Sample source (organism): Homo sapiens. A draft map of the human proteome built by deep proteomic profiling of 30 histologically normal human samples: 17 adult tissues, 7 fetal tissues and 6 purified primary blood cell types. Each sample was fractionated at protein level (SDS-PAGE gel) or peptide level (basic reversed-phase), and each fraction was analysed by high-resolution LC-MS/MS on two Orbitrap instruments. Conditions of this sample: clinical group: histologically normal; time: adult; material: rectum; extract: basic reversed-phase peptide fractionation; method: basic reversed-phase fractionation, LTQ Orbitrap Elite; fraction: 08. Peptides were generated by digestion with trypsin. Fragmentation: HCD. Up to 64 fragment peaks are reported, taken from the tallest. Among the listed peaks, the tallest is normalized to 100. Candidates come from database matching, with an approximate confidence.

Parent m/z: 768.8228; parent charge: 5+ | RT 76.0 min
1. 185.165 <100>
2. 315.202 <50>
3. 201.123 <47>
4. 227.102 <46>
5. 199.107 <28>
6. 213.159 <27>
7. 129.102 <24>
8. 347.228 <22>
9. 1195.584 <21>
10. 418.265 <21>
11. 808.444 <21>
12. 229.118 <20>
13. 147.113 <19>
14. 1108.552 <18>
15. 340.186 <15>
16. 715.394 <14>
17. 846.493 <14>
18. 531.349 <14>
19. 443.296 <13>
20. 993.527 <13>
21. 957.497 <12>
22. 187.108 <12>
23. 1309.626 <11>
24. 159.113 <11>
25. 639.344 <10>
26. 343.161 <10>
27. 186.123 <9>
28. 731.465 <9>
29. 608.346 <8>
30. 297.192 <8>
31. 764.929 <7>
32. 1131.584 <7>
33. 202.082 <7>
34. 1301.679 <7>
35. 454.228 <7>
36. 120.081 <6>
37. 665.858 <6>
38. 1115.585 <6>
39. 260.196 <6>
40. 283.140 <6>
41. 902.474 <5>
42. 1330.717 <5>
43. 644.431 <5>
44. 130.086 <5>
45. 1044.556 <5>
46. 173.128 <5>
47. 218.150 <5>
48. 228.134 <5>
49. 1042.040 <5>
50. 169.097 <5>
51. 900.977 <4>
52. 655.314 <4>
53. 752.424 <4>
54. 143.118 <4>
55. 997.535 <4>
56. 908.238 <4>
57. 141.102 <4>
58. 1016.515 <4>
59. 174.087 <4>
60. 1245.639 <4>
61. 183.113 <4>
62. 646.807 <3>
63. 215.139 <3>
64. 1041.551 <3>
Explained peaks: imm. F at 120.081 | y1-H2O at 129.102 | y1-NH3 at 130.086 | internal-PA-CO at 141.102 | y1 at 147.113 | internal-VS-CO at 159.113 | internal-PA at 169.097 | a2 at 185.165 | internal-GK at 186.123 | internal-VS at 187.108 | internal-PT at 199.107 | y2-NH3 at 201.123 | b2 at 213.159 | internal-LT at 215.139 | y2 at 218.150 | internal-PE at 227.102 | internal-LN at 228.134 | internal-DL at 229.118 | y3-H2O at 297.192 | y3 at 315.202 | internal-IPE at 340.186 | y4 at 443.296 | internal-PELN at 454.228 | y10^2 at 608.346 | internal-PELNGK at 639.344 | y11^2 at 665.858 | y12^2 at 715.394 | y13^2 at 764.929 | y14^2 at 808.444 | y11 at 1330.717
Best hit: VIPELNGKLTGM[Oxidation]AFRVPTANVSVVDLTC[Carbamidomethyl]RLEKPAK
Estimated confidence: 90%
Chemical formula: C169H287N47O50S2
Mass error: -0.7 ppm
Intensity explained: 66%
Backbone bonds with an ion: 10 of 34
Protein: Glyceraldehyde-3-phosphate dehydrogenase (GAPDH, P04406)
Residues: 220-254
Neutral mass: 3839.078 Da
Order not shown by the fragments: V1-I2, P3-V21, L26-E31